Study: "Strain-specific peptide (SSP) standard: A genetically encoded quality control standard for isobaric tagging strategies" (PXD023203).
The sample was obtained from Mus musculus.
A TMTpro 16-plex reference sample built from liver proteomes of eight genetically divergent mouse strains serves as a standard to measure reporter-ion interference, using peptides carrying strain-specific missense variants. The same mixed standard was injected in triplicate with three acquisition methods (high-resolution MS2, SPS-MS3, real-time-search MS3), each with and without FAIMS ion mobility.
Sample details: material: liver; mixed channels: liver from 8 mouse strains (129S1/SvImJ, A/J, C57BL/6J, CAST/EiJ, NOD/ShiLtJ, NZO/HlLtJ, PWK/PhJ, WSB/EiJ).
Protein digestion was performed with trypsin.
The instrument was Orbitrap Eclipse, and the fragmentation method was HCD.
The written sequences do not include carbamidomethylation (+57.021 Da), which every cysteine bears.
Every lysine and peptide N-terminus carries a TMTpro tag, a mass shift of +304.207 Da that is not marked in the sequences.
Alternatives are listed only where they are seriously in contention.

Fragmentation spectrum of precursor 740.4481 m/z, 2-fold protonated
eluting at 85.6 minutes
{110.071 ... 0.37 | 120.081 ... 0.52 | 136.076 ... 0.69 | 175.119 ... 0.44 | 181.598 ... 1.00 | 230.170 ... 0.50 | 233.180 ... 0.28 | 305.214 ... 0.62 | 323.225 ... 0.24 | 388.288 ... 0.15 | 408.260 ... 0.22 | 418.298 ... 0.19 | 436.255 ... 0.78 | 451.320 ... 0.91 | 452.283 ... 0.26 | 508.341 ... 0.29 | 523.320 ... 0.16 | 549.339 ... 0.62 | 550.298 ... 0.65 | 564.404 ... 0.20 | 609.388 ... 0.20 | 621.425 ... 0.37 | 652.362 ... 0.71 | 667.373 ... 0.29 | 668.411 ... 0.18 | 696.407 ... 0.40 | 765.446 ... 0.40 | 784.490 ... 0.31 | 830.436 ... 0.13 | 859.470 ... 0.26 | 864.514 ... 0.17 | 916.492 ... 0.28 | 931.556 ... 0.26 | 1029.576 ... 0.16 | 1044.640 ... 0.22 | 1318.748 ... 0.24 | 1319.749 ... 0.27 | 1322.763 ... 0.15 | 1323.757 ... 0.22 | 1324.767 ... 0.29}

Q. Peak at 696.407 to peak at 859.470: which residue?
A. The spacing comes out at 163.063. That corresponds to tyrosine (Y), residue mass 163.063.

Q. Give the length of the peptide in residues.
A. Peptide length = 7 residues.

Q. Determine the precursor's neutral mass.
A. The expression (m/z − 1.00728) × 2 evaluates to 1478.882 Da.

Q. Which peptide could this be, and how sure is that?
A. MLFYGLK [99%]

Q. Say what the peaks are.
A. y1 (451.32), y2 (564.40), y3 (621.43), y4 (784.49), y5 (931.56), y6 (1044.64), b1 (436.26), b2 (549.34), b3 (696.41), b4 (859.47), b5 (916.49), b6 (1029.58), a1 (408.26), a3 (668.41), immonium F (120.08), immonium Y (136.08), whole tag (305.21)

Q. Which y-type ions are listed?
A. y1, y2, y3, y4, y5 and y6.

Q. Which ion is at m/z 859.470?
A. For m/z 859.470, the assignment is b4: the first 4 residues (MLFY), charge 1+.

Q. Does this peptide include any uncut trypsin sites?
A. None present.